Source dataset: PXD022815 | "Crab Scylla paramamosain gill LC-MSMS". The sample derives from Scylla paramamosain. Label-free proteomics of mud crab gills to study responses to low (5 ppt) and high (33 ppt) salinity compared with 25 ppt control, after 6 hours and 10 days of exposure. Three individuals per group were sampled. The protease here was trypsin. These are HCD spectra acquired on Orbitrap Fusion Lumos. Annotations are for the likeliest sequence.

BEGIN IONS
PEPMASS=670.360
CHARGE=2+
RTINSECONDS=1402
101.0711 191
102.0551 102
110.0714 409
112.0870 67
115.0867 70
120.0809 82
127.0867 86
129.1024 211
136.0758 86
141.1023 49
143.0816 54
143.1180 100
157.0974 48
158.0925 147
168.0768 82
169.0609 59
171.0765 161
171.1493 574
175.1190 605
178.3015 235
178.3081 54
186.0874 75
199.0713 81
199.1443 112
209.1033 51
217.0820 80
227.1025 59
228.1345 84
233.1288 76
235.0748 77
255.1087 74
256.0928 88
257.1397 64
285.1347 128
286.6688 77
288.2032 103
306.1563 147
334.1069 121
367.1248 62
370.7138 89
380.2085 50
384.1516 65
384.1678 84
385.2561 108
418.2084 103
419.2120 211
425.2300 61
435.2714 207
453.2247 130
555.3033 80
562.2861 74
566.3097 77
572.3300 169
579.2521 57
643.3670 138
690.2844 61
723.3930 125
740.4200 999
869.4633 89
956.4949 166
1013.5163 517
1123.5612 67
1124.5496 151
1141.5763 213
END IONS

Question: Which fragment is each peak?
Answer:
101.0711,immonium Q
102.0551,immonium E
110.0714,immonium H
112.0870,immonium R-17
120.0809,immonium F
158.0925,y1-17
171.1493,a2
175.1190,y1
186.0874,internal QG
199.0713,internal SE-18
199.1443,b2
209.1033,internal AH
217.0820,internal SE
227.1025,internal EP
228.1345,internal VQ
257.1397,internal HF-28
285.1347,internal HF
288.2032,y2
306.1563,internal PAH
370.7138,y6^2+
435.2714,y3
453.2247,b9^2+
555.3033,y4-17
562.2861,y10-18^2+
566.3097,internal PAHFL
572.3300,y4
643.3670,y5
723.3930,y6-17
740.4200,y6
869.4633,y7
956.4949,y8
1013.5163,y9
1123.5612,y10-18
1124.5496,y10-17
1141.5763,y10

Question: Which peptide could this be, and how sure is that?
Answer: VVQGSEPAHFLR 0.99

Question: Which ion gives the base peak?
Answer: What appears at m/z 740.4200 is y6, namely the last 6 residues (PAHFLR), charge 1+.

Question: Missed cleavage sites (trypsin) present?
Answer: Zero.

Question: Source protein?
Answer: Gelsolin-like domain-containing protein (O3P69_013724, A0AAW0SQ84), residues 539 to 550.